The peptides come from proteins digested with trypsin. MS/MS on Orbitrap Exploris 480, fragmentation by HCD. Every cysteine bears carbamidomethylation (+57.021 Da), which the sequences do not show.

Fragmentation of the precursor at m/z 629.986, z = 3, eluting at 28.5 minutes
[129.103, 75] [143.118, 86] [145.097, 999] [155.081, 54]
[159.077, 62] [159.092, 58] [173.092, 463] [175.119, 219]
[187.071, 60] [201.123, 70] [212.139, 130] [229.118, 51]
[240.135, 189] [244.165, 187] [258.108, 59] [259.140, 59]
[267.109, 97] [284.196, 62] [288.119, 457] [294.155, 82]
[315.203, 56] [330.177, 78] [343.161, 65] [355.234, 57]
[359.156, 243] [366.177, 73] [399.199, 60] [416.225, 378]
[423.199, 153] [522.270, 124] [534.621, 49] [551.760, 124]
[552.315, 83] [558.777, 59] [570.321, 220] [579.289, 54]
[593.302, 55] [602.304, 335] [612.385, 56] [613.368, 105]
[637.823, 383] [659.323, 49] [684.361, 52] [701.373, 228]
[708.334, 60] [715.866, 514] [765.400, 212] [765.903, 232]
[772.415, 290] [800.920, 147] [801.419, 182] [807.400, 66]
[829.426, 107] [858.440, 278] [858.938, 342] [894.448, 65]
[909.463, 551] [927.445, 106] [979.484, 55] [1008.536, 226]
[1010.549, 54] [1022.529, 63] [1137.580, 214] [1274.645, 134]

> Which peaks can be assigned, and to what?
a2	145.10
b2-H2O	155.08
int. AD-CO	159.08
Imm-W	159.09
b2	173.09
y1	175.12
int. AD	187.07
int. EV-CO	201.12
int. EV	229.12
int. ADA	258.11
int. HE	267.11
b3	288.12
int. GVH	294.16
int. DAVG	343.16
b4	359.16
int. VHE	366.18
y4-NH3	399.20
y4	416.23
int. GVHE	423.20
b11(2+)	558.78
y5	602.30
y11(2+)	637.82
y6	701.37
y13(2+)	715.87
y14(2+)	765.40
y14(2+) M+1	765.90
y7	772.42
y15(2+)	800.92
y15(2+) M+1	801.42
y16(2+)	858.44
y16(2+) M+1	858.94
y8	909.46
b10	979.48
y9	1008.54
y10	1137.58
y11	1274.65

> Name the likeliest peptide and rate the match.
TADAVGVHEVHAVWPGSR 99%

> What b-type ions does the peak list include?
b2, b3, b4, b10 and b11.

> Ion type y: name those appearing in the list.
y1, y4, y5, y6, y7, y8, y9, y10, y11, y13, y14, y15 and y16.

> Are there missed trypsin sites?
Count: 0.

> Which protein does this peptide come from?
tRNA (guanosine(18)-2'-O)-methyltransferase (trmH, P0AGJ3, Escherichia coli), residues 39 to 56.